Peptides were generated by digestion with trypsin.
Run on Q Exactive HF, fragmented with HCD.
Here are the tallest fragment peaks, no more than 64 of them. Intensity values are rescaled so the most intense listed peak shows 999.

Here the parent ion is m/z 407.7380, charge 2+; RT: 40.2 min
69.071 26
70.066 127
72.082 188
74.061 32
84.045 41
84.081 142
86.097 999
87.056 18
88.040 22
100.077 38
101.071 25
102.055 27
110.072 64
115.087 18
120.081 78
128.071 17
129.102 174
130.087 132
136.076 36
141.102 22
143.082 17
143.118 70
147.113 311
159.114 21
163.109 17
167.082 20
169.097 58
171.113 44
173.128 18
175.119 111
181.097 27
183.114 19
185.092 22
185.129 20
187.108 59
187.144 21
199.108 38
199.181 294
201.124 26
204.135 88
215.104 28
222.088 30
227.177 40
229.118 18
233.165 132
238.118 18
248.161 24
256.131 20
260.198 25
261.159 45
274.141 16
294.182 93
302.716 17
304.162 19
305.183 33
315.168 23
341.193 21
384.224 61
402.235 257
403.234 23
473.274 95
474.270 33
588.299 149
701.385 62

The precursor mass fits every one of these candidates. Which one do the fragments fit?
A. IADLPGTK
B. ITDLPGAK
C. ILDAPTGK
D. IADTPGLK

The answer is C. Looking at matched b and y ions, we get 6 for A, 2 for B, 8 for C and 4 for D.

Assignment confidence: confident
Peaks accounted for: 86.097 imm. L/I, 147.113 y1, 199.181 a2, 402.235 y4, 129.102 y1-H2O, 588.299 y6, 84.081 imm. K-NH3, 130.087 y1-NH3, 70.066 imm. P, 473.274 y5, 204.135 y2, 701.385 y7, 384.224 y4-H2O, 187.108 y2-NH3, 169.097 internal-AP, 171.113 internal-PT-CO, 227.177 b2, 199.108 internal-PT, 305.183 y3, 74.061 imm. T, 181.097 internal-PT-H2O, 201.124 internal-LD-CO, 88.040 imm. D, 141.102 internal-AP-CO, 256.131 internal-PTG, 238.118 internal-PTG-H2O, 229.118 internal-LD